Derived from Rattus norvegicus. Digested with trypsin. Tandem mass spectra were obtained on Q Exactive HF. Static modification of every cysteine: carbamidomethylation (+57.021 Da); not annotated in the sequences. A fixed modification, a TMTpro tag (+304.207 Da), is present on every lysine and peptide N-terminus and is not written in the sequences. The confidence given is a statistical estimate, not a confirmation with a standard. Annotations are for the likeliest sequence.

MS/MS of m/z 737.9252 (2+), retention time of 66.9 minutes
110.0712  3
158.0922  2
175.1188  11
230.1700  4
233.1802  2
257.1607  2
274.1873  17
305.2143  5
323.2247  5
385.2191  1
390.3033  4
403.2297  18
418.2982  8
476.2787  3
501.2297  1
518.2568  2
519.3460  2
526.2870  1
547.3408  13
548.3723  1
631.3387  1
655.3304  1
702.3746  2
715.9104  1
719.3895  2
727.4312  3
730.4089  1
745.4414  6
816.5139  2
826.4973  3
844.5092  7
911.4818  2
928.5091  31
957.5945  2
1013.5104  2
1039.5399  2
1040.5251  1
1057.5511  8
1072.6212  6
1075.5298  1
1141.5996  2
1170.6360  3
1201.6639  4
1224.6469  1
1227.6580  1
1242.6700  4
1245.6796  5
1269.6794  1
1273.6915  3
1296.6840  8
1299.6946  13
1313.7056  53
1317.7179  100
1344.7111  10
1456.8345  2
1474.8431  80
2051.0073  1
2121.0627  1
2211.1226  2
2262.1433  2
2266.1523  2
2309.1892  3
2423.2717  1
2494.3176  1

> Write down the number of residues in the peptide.
10 residues.

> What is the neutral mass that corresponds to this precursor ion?
Neutral mass: 1473.836 Da; formula: (m/z − 1.00728) × 2.

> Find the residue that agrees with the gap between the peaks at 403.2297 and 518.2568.
Subtraction gives 115.0271, which matches the residue mass of aspartate (D) (115.0269).

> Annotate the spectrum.
y1 +R 175.1188, y2 +V 274.1873, y3 +E 403.2297, y4 +D 518.2568, y5 +I 631.3387, y6 +V 730.4089, y8 +PT 928.5091, y9 +E 1057.5511, b1 +L 418.2982, b2 +E 547.3408, b4 +PT 745.4414, b5 +V 844.5092, b6 +I 957.5945, b7 +D 1072.6212, b8 +E 1201.6639, y1-NH3 158.0922, y2-NH3 257.1607, y3-H2O 385.2191, y4-NH3 501.2297, y8-NH3 911.4818, y9-H2O 1039.5399, y9-NH3 1040.5251, b4-H2O 727.4312, b5-H2O 826.4973, a1 390.3033, a2 519.3460, a5 816.5139, parent 1474.8431, int. PTVID 526.2870, int. PTVIDE 655.3304, cleaved tag 305.2143

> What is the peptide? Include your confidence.
LEPTVIDEVR
Confidence in the match: 99%

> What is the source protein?
Tubulin alpha-1A chain (Tuba1a, P68370), residues 70 to 79; number of other genes with the same peptide: 4.

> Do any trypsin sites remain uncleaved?
Zero missed sites.

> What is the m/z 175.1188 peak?
mz=175.1188; ion=y1; description=the last residue (R), charge 1+

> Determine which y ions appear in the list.
y1, y2, y3, y4, y5, y6, y8 and y9.